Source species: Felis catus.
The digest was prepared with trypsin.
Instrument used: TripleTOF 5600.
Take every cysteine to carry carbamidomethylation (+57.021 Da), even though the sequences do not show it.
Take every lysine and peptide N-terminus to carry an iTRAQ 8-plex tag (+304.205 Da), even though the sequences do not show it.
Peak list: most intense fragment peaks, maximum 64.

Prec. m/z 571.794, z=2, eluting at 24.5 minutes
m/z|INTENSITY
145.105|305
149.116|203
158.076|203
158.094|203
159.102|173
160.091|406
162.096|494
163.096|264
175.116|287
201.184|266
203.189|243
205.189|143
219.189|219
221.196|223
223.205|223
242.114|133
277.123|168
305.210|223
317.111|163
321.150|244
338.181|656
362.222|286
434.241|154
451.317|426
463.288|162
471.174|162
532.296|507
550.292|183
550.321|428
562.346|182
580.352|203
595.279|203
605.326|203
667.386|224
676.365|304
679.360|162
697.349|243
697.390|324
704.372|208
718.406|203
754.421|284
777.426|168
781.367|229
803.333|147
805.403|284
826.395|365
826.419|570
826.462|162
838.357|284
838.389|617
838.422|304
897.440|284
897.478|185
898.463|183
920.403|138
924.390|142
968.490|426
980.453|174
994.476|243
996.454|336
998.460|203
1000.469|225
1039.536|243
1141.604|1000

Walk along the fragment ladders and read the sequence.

The neutral mass of the precursor (m/z 571.794, 2+) is 1141.573 Da.

y-ion ladder, read starting at the C-terminus, from H2O plus a proton (19.018):
y1 175.116: +156.098 = R
y2 338.181: +163.065 = Y
y? 595.279: +257.098 = possibly A + W, or C(+57.02) + P, or E + Q (order not shown)
y? 781.367: +186.088 = W
How far from the last y ion to MH+? 361.21 = G with the terminal +304.21

b ions, from the N-terminus, starting at a proton (1.007):
b? 605.326: +604.319 = possibly H + Y, or N + W, after taking off the terminal +304.21 (order not shown)
b? 676.365: +71.039 = A
b? 805.403: +129.038 = E
From the last b ion to the whole peptide (MH+ - H2O): 319.17 = possibly R + Y (order not shown)

Across the two ladders, b 605.326 to the complement of y 595.279: 57.02 = G

The matching peptide is GWGAEYR; 1141.582 Da is its calculated mass.

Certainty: 99%
Interpreted peaks: y1 at 175.116, y2 at 338.181, y5 at 595.279, y6 at 781.367, b3 at 605.326, b4 at 676.365, b5 at 805.403, b6 at 968.490, y1-NH3 at 158.094, y2-NH3 at 321.150, intact tag at 305.210